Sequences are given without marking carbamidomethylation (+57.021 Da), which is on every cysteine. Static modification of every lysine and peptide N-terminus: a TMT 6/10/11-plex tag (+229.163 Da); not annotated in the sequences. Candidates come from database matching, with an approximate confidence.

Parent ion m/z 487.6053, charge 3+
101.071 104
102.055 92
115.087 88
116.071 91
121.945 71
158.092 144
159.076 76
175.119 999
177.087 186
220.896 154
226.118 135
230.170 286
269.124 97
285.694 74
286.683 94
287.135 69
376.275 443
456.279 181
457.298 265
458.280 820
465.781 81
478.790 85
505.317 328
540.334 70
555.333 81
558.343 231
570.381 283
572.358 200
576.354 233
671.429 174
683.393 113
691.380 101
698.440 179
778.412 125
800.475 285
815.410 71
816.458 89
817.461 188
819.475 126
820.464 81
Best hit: LDPQSDAEK [99%]
Monoisotopic mass: 1459.7924 Da
Precursor error: +1.1 ppm
Share of listed intensity explained: 39%
Bonds covered: 7 of 8
Protein: Fructose-1,6-bisphosphatase (glpX, A0A6P1ZMW9)
Position in protein: 236-244
Protein's organism: Oceanidesulfovibrio marinus
Observed mass: 1459.794 Da
Stretches of unproven order: L1-D2
Identified fragments:
mz,ion
376.275,y1
505.317,y2
576.354,y3
691.380,y4
778.412,y5
458.280,b2
555.333,b3
683.393,b4
558.343,y3-H2O
101.071,imm. Q
102.055,imm. E
230.170,cleaved tag

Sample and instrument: The material is from Oceanidesulfovibrio marinus. The sample: run type: fraction series; strain: CS1; material: cells. The sample was digested using trypsin. The fragmentation method was HCD, and the measurements were made on Q Exactive Plus.